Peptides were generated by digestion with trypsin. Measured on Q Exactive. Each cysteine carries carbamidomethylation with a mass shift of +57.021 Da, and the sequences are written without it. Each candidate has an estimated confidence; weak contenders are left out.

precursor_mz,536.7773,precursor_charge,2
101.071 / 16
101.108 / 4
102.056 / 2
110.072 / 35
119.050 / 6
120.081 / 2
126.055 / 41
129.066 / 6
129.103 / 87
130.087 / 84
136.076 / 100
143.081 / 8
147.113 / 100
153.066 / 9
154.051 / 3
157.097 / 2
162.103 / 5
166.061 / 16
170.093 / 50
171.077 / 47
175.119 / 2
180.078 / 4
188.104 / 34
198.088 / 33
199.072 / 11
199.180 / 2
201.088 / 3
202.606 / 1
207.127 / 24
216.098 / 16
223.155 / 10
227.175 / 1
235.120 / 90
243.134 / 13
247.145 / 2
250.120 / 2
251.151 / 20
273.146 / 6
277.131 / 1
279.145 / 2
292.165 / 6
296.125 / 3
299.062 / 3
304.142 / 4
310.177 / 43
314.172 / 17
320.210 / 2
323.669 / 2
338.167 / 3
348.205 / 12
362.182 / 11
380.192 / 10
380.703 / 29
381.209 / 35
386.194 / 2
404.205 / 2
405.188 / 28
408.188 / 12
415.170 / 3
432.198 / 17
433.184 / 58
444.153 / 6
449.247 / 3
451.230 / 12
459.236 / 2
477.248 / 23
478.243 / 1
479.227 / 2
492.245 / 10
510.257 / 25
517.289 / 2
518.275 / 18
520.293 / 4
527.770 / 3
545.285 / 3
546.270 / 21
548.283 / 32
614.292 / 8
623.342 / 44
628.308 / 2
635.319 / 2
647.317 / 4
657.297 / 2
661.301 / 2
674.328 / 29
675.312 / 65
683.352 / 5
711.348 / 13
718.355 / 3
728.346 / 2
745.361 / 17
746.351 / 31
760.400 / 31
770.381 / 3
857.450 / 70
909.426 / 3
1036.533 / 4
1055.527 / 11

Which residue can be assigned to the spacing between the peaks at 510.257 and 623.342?
The difference is 113.085, which corresponds to leucine or isoleucine (L/I), residue mass 113.084.

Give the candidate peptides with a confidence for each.
QSPHLEAYK
Conf.: 0.99
Also possible: none in contention

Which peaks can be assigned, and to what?
y(1) 147.113, y(2) 310.177, y(4) 510.257, y(5) 623.342, y(6) 760.400, y(6)^2 380.703, y(7) 857.450, b(2) 216.098, y(1)-H2O 129.103, y(1)-NH3 130.087, y(2)-H2O 292.165, y(4)-H2O 492.245, b(2)-H2O 198.088, b(2)-NH3 199.072, b(3)-NH3 296.125, b(4)-H2O 432.198, b(4)-NH3 433.184, b(5)-H2O 545.285, b(5)-NH3 546.270, b(5)-H2O^2 273.146, b(6)-H2O 674.328, b(6)-NH3 675.312, b(7)-H2O 745.361, b(7)-NH3 746.351, a(1) 101.071, a(2) 188.104, precursor-H2O^2 527.770, int EA 201.088, int HL-CO 223.155, int PH 235.120, int LE 243.134, int HL 251.151, int LEA 314.172, int PHL 348.205, int HLE-H2O 362.182, int HLE 380.192, int HLEA 451.230, int PHLE 477.248, int PHLEA 548.283, int PHLEAY 711.348, immonium K 101.108, immonium E 102.056, immonium H 110.072, immonium Y 136.076

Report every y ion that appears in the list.
y1, y2, y4, y5, y6 and y7.

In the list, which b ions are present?
b2.

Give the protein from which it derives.
Chaperone protein HtpG (htpG, A0AAE6M825, Treponema phagedenis), residues 456 to 464; number of other genes with the same peptide: 2.

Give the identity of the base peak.
m/z 136.076 corresponds to immonium Y, i.e. the immonium ion of tyrosine.